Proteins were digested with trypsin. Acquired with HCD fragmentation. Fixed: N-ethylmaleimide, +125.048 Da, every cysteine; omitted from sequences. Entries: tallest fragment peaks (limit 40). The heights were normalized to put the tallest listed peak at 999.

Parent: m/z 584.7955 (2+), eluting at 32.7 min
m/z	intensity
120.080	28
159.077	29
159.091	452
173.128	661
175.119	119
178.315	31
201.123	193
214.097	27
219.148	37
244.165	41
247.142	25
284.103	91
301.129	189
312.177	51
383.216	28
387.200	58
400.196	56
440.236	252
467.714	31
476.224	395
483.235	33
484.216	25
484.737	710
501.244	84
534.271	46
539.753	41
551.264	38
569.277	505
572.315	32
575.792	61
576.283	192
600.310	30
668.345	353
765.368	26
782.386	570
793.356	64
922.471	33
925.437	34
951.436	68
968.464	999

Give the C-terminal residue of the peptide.
R (arginine).

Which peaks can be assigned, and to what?
- 175.119: y1
- 312.177: y2
- 383.216: y3
- 440.236: y4
- 569.277: y5
- 668.345: y6
- 782.386: y7
- 968.464: y8
- 484.737: y8^2
- 534.271: y9^2
- 201.123: b2
- 387.200: b3
- 501.244: b4
- 600.310: b5
- 551.264: y5-H2O
- 765.368: y7-NH3
- 951.436: y8-NH3
- 476.224: y8-NH3^2
- 483.235: b4-H2O
- 484.216: b4-NH3
- 173.128: a2
- 572.315: a5
- 575.792: p-H2O^2
- 576.283: p-NH3^2
- 301.129: int(WN)
- 400.196: int(VWN)
- 159.091: imm. W

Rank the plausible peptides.
TVWNVEGAHR - secure, 99%